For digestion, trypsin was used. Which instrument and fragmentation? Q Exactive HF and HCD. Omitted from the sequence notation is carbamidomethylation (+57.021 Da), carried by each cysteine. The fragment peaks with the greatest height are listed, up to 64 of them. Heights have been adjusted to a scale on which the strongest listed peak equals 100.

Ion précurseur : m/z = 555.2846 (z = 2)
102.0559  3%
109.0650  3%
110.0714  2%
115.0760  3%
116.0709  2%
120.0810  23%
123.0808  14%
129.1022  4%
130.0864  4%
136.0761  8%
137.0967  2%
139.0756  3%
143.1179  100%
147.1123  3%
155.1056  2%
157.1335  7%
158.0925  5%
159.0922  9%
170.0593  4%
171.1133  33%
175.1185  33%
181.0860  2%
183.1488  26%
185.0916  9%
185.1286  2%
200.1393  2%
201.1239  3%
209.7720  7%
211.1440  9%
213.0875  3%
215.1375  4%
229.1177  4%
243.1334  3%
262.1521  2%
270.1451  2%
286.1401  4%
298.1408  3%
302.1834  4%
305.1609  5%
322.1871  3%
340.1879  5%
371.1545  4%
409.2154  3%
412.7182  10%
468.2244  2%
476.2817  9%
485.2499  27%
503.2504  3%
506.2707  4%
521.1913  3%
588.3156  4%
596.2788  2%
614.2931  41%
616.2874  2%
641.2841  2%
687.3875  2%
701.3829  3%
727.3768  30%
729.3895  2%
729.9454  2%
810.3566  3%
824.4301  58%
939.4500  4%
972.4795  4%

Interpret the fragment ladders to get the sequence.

The 2+ precursor at m/z 555.2846 corresponds to a neutral mass of 1108.555 Da.

Take water plus a proton (19.018) as the start and read the y series from the C-terminus:
y1 175.1185: +156.1007 = R
y2 322.1871: +147.0686 = F
y3 485.2499: +163.0628 = Y
y4 614.2931: +129.0432 = E
y5 727.3768: +113.0837 = L/I
y6 824.4301: +97.0533 = P
y7 939.4500: +115.0199 = D
From the last y ion to the intact peptide (MH+): 170.11 = tentatively A + V, or G + L/I, order unknown

b series (read from the N-terminus; start 1.007, a proton):
b2 171.1133: +170.1060 = tentatively A + V, or G + L/I, order unknown
b3 286.1401: +115.0268 = D

The steps fix [170.1060 Da]DPLEYFR, where a mass stands for residues that they leave open. Any L could be I.

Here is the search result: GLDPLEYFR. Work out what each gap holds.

170.1060 = GL (calculated 170.106)
Calculated mass 1108.555 Da; observed 1108.555 Da.

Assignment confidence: 99%
Labelled peaks: 102.0559: Imm-E | 120.0810: Imm-F | 136.0761: Imm-Y | 143.1179: a2 | 158.0925: y1-NH3 | 171.1133: b2 | 175.1185: y1 | 183.1488: int. PL-CO | 185.0916: int. DP-CO | 201.1239: int. LD-CO | 211.1440: int. PL | 213.0875: int. DP | 215.1375: int. LE-CO | 229.1177: int. LD | 243.1334: int. LE | 286.1401: b3 | 305.1609: y2-NH3 | 322.1871: y2 | 340.1879: int. PLE | 412.7182: y6++ | 468.2244: y3-NH3 | 485.2499: y3 | 503.2504: int. PLEY | 596.2788: y4-H2O | 614.2931: y4 | 727.3768: y5 | 824.4301: y6 | 939.4500: y7